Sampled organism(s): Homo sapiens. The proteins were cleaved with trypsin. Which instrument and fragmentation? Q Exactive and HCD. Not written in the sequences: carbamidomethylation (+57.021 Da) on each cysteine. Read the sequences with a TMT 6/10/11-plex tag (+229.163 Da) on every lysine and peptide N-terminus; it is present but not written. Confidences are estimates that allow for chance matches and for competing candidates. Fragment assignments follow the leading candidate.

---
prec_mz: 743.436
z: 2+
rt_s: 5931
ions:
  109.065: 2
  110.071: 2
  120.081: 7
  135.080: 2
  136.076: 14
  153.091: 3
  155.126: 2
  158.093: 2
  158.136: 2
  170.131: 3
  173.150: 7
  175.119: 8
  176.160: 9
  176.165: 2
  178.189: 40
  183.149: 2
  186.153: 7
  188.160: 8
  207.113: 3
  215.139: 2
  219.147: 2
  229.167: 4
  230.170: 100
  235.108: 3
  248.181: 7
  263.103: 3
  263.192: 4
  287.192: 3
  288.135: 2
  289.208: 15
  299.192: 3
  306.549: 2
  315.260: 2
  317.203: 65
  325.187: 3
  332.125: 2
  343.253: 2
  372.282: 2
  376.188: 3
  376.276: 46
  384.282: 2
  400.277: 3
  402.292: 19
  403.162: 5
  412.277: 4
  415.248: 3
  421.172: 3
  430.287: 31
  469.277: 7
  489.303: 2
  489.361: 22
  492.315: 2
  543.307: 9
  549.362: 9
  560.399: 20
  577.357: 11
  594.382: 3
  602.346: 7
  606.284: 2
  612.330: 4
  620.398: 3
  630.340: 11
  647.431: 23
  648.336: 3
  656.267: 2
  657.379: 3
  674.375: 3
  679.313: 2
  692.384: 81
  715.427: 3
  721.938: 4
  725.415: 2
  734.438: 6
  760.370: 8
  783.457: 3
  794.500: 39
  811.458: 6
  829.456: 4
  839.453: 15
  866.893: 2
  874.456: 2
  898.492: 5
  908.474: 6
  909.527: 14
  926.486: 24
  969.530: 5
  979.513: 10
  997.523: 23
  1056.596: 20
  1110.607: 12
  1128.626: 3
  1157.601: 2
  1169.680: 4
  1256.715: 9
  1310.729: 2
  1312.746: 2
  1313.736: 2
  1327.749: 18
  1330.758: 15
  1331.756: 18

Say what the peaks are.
[(376.276, "y1+ +K"), (489.361, "y2+ +L"), (560.399, "y3+ +A"), (647.431, "y4+ +S"), (794.500, "y5+ +F"), (909.527, "y6+ +D"), (1056.596, "y7+ +F"), (1169.680, "y8+ +I"), (317.203, "b1+ +S"), (430.287, "b2+ +I"), (577.357, "b3+ +F"), (692.384, "b4+ +D"), (839.453, "b5+ +F"), (926.486, "b6+ +S"), (997.523, "b7+ +A"), (1110.607, "b8+ +L"), (412.277, "b2-H2O+"), (674.375, "b4-H2O+"), (908.474, "b6-H2O+"), (979.513, "b7-H2O+"), (289.208, "a1+"), (402.292, "a2+"), (549.362, "a3+"), (811.458, "a5+"), (898.492, "a6+"), (969.530, "a7+"), (734.438, "parent-H2O++"), (207.113, "internal-FS-CO"), (235.108, "internal-FS"), (263.103, "internal-FD"), (376.188, "internal-IFD"), (421.172, "internal-DFSA"), (120.081, "imm. F"), (230.170, "intact tag")]

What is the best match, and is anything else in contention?
SIFDFSALK
Conf.: probable, 90%

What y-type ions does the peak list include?
y1, y2, y3, y4, y5, y6, y7 and y8.

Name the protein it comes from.
Phosphoglucomutase-1 (PGM1, P36871), residues 201 to 209.

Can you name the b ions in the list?
b1, b2, b3, b4, b5, b6, b7 and b8.